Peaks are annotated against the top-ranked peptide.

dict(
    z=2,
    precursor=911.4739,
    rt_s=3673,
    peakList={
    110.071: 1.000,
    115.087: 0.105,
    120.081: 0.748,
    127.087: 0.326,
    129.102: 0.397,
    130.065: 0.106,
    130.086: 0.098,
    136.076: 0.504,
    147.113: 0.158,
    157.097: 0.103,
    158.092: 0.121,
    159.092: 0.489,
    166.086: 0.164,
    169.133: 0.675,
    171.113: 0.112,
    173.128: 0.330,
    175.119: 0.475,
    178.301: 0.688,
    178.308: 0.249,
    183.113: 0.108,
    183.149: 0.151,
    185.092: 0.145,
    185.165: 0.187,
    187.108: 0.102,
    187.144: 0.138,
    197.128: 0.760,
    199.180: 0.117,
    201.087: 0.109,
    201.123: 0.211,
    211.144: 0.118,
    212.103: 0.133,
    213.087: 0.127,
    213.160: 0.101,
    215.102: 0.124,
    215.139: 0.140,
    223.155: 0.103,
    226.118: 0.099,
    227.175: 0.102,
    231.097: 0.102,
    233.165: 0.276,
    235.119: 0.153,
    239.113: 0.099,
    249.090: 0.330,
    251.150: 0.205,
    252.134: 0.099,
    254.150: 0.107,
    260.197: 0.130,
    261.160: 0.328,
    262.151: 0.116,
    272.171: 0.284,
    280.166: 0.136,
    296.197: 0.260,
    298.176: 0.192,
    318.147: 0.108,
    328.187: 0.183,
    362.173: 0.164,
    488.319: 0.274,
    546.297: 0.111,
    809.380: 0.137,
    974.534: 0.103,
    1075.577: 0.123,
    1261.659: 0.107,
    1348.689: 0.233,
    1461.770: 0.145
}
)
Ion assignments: 175.119 [y1 +R]; 262.151 [y2 +S]; 488.319 [y4 +II]; 249.090 [b2 +M(+15.99)T]; 362.173 [b3 +I]; 158.092 [y1-NH3]; 185.092 [b2-CH4SO]; 298.176 [b3-CH4SO]; 159.092 [imm W]
Candidates:
- M(+15.99)TILSWTEIQDIISR | uncertain, 60%
- another sequence or form | uncertain, 40%
Neutral mass: 1820.933 Da

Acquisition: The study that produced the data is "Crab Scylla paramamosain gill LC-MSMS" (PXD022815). Sample source (organism): Scylla paramamosain. Enzyme: trypsin. Setup: Orbitrap Fusion Lumos, HCD.